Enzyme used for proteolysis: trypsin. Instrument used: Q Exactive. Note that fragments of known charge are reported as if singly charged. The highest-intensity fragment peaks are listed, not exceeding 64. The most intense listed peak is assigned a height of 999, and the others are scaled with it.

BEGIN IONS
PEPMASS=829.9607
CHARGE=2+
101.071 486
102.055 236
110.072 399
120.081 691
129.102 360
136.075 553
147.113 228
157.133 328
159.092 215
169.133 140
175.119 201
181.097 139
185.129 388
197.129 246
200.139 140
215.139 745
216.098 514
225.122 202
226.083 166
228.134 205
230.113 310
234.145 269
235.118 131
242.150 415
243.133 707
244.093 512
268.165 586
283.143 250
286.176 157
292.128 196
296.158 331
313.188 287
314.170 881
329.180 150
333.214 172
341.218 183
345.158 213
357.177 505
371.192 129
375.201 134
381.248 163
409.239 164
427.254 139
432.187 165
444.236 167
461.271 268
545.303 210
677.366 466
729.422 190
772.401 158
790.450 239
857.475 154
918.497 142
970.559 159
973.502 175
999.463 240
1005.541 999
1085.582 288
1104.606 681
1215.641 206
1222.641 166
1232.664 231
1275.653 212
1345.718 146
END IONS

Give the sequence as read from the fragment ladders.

For precursor m/z 829.9607 and charge 2+: neutral mass 1657.907 Da.

Here is the y series, read from the C-terminus and starting from water plus a proton (19.018):
y1 147.113: +128.095 = K
y2 234.145: +87.032 = S
y3 333.214: +99.069 = V
y4 461.271: +128.057 = Q
y ion 677.366: +216.095 = residues left unassigned
y ion 790.450: +113.084 = L/I
y ion 918.497: +128.047 = Q
y ion 1005.541: +87.044 = S
y ion 1104.606: +99.065 = V
y ion 1232.664: +128.058 = Q
From the last y ion to the intact peptide (MH+): 426.25 = residues left unassigned

b-ion series, N-terminus onward, starting at 1.007 (a proton):
b2 243.133: +242.126 = a gap that fits E + L/I, or K + N (order open)
b3 314.170: +71.037 = A
b4 427.254: +113.084 = L/I

From these steps alone: <gap 242.126>ALQVSQL<gap 216.095>QVSK. L = Leu or Ile.

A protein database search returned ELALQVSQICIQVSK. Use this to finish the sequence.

Gap 242.126 -> EL (242.127)
Gap 216.095 -> CI (216.093)
Peptide mass: 1657.907 Da (calculated).

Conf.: 99%
Peak annotations:
mz,ion
147.113,y1
234.145,y2
333.214,y3
461.271,y4
677.366,y6
790.450,y7
918.497,y8
1005.541,y9
1104.606,y10
1232.664,y11
243.133,b2
314.170,b3
427.254,b4
129.102,y1-H2O
1215.641,y11-NH3
225.122,b2-H2O
296.158,b3-H2O
409.239,b4-H2O
102.055,a1
215.139,a2
286.176,a3
157.133,LA-CO internal
185.129,LA internal
200.139,QV-CO internal
216.098,SQ internal
228.134,QV internal
242.150,LQ internal
313.188,ALQ internal
329.180,SQI internal
341.218,LQV internal
345.158,QIC internal
432.187,SQIC internal
101.071,imm(Q)